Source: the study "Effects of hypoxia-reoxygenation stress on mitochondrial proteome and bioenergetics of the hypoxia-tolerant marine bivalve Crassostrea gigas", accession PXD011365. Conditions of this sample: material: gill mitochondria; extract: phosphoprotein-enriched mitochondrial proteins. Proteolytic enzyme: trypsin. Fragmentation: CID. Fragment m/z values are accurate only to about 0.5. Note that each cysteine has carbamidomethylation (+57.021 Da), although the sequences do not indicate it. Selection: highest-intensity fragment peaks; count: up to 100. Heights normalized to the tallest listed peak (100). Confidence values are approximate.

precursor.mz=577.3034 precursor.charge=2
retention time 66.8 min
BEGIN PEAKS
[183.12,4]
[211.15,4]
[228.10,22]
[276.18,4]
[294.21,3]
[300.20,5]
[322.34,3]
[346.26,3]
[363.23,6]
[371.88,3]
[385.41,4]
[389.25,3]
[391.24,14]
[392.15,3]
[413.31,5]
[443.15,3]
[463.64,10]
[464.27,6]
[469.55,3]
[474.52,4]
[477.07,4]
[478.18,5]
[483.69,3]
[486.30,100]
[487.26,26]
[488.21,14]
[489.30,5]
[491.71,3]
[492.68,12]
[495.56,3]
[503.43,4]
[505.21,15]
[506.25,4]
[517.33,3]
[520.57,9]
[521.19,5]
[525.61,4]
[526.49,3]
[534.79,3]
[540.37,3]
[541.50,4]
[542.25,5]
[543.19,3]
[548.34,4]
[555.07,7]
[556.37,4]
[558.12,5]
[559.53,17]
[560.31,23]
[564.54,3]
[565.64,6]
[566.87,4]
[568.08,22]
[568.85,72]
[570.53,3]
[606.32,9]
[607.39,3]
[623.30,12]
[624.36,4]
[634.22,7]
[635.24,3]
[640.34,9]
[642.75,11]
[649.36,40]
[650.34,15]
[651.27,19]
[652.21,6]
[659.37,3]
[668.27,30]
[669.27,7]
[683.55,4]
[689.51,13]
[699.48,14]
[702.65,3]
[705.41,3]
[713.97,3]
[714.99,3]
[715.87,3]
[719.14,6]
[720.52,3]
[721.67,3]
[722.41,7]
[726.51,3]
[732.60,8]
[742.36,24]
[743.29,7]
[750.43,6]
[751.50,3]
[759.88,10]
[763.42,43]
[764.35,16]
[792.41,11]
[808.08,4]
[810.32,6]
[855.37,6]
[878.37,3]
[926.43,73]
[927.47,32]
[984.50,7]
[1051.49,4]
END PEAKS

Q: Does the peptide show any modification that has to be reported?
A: No, there is none to report.

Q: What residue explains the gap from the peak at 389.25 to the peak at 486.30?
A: The spacing comes out at 97.05. That corresponds to proline (P), residue mass 97.05.

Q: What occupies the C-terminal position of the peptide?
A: R, arginine.

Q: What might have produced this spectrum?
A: {"LNYNYPLTR": "99%"}

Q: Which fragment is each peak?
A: 486.30: y4; 926.43: y7; 763.42: y6; 649.36: y5; 927.47: y7 M+1; 668.27: b5; 487.26: y4 M+1; 228.10: b2; 568.08: p-H2O 2+; 651.27: b5-NH3; 764.35: y6 M+1; 505.21: b4; 650.34: y5 M+1; 391.24: b3; 463.64: y7 2+; 640.34: a5; 669.27: b5 M+1; 363.23: a3; 652.21: b5-NH3 M+1; 211.15: b2-NH3; 276.18: y2; 506.25: b4 M+1; 878.37: b7; 389.25: y3; 392.15: b3 M+1

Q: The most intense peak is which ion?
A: For m/z 486.30, the assignment is y4: the last 4 residues (PLTR), charge 1+.

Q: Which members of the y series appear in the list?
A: y2, y3, y4, y5, y6 and y7.